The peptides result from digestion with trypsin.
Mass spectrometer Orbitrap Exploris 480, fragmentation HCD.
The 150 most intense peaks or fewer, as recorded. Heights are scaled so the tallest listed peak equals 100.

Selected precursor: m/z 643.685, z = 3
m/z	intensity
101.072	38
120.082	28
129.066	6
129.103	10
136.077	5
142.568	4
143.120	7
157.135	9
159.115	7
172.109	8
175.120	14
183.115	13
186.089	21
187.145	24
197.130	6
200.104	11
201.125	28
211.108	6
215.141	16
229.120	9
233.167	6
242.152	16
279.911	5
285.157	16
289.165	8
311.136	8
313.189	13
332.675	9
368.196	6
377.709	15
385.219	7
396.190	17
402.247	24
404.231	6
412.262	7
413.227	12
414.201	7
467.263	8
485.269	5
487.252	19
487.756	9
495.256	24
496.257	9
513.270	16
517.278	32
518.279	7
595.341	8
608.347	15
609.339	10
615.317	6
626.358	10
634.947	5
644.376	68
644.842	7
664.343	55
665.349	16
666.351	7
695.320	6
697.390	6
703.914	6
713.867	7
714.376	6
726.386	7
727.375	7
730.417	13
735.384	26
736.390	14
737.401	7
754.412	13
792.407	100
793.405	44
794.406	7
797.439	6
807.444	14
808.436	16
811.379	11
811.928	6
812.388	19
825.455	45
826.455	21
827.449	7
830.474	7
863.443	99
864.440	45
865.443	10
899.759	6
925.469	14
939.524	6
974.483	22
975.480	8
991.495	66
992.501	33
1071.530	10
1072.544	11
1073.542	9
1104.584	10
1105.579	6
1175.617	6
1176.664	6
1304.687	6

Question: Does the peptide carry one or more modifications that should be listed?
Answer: No modification to report.

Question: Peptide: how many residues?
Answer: Peptide length = 18 residues.

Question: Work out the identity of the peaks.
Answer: 175.120 is y1 +R | 402.247 is y3 +NI | 517.278 is y4 +D | 664.343 is y5 +F | 332.675 is y5 2+ | 735.384 is y6 +A | 368.196 is y6 2+ | 792.407 is y7 +G | 863.443 is y8 +A | 991.495 is y9 +Q | 1104.584 is y10 +I | 1175.617 is y11 +A | 229.120 is b2 +EV | 414.201 is b4 +GQ | 513.270 is b5 +V | 626.358 is b6 +I | 754.412 is b7 +Q | 825.455 is b8 +A | 385.219 is y3-NH3 | 974.483 is y9-NH3 | 487.252 is y9-H2O 2+ | 211.108 is b2-H2O | 396.190 is b4-H2O | 495.256 is b5-H2O | 608.347 is b6-H2O | 609.339 is b6-NH3 | 807.444 is b8-H2O | 808.436 is b8-NH3 | 1176.664 is b12-H2O | 201.125 is a2 | 129.066 is internal AG | 172.109 is internal QA-CO | 186.089 is internal GQ | 200.104 is internal QA | 242.152 is internal IQ | 285.157 is internal VGQ | 313.189 is internal IQA | 101.072 is Q immonium | 120.082 is F immonium | 487.756 is y9-H2O 2+ isotope | 496.257 is b5-H2O isotope | 518.279 is y4 isotope | 665.349 is y5 isotope | 666.351 is y5 2nd isotope | 736.390 is y6 isotope | 793.405 is y7 isotope | 794.406 is y7 2nd isotope | 826.455 is b8 isotope | 864.440 is y8 isotope | 865.443 is y8 2nd isotope | 975.480 is y9-NH3 isotope | 992.501 is y9 isotope | 1105.579 is y10 isotope

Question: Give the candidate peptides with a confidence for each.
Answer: EVGQVIQAIQAGAFDNIR, confident